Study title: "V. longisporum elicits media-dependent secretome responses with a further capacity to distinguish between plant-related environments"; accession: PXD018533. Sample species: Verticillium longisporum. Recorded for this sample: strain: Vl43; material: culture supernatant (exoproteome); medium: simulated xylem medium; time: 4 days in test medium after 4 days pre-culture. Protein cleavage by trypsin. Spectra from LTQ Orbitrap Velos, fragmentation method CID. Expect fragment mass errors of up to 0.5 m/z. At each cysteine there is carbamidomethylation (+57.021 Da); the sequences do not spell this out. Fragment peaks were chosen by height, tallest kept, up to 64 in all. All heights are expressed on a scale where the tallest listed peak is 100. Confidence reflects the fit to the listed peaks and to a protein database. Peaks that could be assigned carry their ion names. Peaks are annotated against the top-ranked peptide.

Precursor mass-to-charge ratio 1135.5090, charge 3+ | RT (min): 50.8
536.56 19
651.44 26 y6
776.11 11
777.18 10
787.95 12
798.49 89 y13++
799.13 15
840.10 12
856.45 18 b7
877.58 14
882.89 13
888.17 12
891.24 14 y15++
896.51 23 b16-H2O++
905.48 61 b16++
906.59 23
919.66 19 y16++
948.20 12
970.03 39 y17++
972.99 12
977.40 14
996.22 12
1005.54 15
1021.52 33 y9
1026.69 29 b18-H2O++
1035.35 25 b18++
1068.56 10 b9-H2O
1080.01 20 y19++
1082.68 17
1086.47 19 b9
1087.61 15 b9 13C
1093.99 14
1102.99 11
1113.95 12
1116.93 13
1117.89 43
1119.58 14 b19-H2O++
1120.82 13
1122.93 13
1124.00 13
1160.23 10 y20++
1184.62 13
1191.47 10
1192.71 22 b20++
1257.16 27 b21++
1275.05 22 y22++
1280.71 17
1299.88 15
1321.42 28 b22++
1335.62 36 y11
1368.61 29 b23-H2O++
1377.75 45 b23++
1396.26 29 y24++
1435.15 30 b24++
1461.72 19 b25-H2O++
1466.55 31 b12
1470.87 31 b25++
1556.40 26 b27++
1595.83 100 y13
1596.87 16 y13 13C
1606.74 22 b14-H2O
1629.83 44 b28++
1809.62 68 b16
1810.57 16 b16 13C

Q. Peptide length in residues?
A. 29 residues in total.

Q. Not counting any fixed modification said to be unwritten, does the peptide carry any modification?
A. No.

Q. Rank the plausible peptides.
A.
1) AHEYLLETECGYTGGQPYWQEQLDAGNFK, 99%

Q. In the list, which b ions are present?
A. b7, b9, b12, b16, b18, b20, b21, b22, b23, b24, b25, b27 and b28.

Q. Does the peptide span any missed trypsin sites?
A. No site was missed.

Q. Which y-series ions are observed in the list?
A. y6, y9, y11, y13, y15, y16, y17, y19, y20, y22 and y24.

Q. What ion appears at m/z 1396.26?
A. At m/z 1396.26: y24++, corresponding to the last 24 residues (LETECGYTGGQPYWQEQLDAGNFK), charge 2+.